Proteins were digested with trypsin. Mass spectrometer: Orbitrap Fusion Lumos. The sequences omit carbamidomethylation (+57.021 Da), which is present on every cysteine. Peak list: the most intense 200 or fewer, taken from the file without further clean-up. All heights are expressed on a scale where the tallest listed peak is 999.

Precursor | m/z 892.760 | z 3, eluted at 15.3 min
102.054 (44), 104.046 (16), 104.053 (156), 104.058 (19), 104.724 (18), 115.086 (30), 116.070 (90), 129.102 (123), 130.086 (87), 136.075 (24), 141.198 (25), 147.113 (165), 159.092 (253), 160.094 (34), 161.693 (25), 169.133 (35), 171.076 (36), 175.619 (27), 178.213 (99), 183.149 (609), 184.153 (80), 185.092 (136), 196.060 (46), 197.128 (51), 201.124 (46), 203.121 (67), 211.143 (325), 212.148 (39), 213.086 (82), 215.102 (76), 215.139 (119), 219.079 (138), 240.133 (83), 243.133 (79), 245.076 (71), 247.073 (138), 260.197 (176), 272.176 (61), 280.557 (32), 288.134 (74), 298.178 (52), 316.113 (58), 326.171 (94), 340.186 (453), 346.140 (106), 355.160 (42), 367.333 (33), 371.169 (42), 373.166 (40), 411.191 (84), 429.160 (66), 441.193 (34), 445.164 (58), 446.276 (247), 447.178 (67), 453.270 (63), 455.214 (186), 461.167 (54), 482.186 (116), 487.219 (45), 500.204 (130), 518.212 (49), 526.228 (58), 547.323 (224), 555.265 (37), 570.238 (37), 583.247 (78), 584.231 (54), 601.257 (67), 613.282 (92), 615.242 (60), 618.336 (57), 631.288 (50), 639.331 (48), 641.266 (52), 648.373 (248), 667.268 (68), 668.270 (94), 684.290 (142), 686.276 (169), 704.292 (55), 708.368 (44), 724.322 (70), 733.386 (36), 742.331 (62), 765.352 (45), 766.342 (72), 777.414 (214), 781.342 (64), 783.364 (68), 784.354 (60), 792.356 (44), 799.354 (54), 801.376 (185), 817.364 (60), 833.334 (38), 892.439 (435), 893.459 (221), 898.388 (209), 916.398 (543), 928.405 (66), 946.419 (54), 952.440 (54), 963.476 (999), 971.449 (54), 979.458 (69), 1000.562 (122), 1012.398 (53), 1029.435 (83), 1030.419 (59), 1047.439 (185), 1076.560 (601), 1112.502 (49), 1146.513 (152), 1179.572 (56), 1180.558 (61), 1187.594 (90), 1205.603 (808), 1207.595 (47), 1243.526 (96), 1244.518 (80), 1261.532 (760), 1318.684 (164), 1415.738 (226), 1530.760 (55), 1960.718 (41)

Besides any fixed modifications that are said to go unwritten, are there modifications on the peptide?
None.

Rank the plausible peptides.
EKDNNTVDMVDPIEIADETTWIK (almost certain)

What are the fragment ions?
a1: 102.054
M immonium: 104.053
y1-H2O: 129.102
y1-NH3: 130.086
y1: 147.113
W immonium: 159.092
W immonium iso1: 160.094
internal PI-CO: 183.149
internal PI-CO iso1: 184.153
internal DP-CO: 185.092
internal TV: 201.124
internal PI: 211.143
internal PI iso1: 212.148
internal DP: 213.086
internal VD: 215.102
internal IE-CO: 215.139
internal DM-CO: 219.079
b2-H2O: 240.133
internal IE: 243.133
internal DE: 245.076
internal DM: 247.073
y2: 260.197
internal TW: 288.134
internal ADE: 316.113
internal DPI: 326.171
internal PIE: 340.186
internal VDM: 346.140
b3-H2O: 355.160
internal DNNT: 445.164
y3: 446.276
internal PIEI: 453.270
internal DPIE: 455.214
internal DMVD: 461.167
b4: 487.219
y4: 547.323
b5-H2O: 583.247
b5-NH3: 584.231
b5: 601.257
internal PIEIAD: 639.331
y5: 648.373
b6-H2O: 684.290
y12(2+): 708.368
y6: 777.414
b7-H2O: 783.364
b7: 801.376
b8-H2O: 898.388
b8: 916.398
y8: 963.476
b9-H2O: 1029.435
b9-NH3: 1030.419
b9: 1047.439
y9: 1076.560
b10: 1146.513
y10-H2O: 1187.594
y10: 1205.603
b11-H2O: 1243.526
b11: 1261.532
y11: 1318.684
y12: 1415.738
y13: 1530.760

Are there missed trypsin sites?
Total missed: 1 (after K2).

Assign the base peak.
That's y8 at m/z 963.476, in other words the last 8 residues (ADETTWIK), charge 1+.